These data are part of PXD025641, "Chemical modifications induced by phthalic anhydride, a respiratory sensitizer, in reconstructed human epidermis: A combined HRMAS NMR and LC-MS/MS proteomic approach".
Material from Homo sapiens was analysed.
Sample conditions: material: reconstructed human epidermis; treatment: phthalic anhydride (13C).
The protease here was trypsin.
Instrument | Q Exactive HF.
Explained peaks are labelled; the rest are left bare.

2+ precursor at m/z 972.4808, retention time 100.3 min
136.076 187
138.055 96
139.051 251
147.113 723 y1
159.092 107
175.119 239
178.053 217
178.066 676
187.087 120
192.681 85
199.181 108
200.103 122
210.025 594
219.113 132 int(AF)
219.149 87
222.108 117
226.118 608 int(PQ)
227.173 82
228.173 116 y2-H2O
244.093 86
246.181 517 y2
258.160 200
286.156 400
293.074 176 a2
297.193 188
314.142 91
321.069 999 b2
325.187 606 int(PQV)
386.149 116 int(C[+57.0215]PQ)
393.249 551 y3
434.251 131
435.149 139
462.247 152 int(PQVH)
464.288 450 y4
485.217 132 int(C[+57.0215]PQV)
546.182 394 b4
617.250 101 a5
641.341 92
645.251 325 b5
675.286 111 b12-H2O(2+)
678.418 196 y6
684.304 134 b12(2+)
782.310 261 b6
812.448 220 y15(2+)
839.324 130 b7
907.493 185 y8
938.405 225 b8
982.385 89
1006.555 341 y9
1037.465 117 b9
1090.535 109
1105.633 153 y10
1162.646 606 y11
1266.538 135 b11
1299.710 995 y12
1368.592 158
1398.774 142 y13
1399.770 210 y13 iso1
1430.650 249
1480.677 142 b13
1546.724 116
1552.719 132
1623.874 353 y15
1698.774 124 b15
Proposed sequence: C[+57.0215]C[+57.0215]PQVHGVVNDTIAFVK [99%]
Modified residues: carbamidomethylation on C1 and carbamidomethylation on C2
Formula: C84H134N24O25S2
Calculated monoisotopic mass: 1942.9393 Da
Mass error: +4.0 ppm
Share of listed intensity explained: 67%
Bonds covered: 13 of 16
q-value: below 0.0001
From protein: Histidine ammonia-lyase (HAL, P42357)
Measured neutral mass: 1942.947 Da
Order taken from the database: P3-Q4, N10-D11